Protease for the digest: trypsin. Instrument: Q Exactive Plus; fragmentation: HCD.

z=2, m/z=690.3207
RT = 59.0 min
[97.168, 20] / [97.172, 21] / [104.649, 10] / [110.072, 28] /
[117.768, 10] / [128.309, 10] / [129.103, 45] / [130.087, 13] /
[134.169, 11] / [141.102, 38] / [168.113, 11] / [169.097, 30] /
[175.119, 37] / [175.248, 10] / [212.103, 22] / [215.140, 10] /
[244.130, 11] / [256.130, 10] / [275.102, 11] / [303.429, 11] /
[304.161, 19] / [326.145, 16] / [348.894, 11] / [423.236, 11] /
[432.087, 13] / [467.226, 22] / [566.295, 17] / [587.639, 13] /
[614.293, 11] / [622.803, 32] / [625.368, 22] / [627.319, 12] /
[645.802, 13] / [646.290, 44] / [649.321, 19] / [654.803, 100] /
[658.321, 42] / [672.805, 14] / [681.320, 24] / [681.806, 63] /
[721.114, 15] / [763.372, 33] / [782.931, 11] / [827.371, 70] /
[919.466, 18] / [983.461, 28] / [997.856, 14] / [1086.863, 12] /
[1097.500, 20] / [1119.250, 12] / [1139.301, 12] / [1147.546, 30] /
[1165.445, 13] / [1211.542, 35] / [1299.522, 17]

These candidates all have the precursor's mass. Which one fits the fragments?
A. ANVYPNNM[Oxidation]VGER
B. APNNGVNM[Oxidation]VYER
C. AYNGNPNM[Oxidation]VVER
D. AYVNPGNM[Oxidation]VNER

Choose B, APNNGVNM[Oxidation]VYER. b and y ions that find a matching peak: 3 for A, 10 for B, 5 for C and 3 for D.

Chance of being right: 0.99
Fragment matches: 175.119 is y1, 304.161 is y2, 467.226 is y3, 566.295 is y4, 827.371 is y6, 983.461 is y8, 1097.500 is y9, 1211.542 is y10, 654.803 is y11++, 169.097 is b2, 763.372 is y6-CH4SO, 919.466 is y8-CH4SO, 1147.546 is y10-CH4SO, 622.803 is y11-CH4SO++, 645.802 is y11-H2O++, 646.290 is y11-NH3++, 141.102 is a2, 658.321 is prec-CH4SO++, 681.320 is prec-H2O++, 681.806 is prec-NH3++, 212.103 is internal PN, 326.145 is internal PNN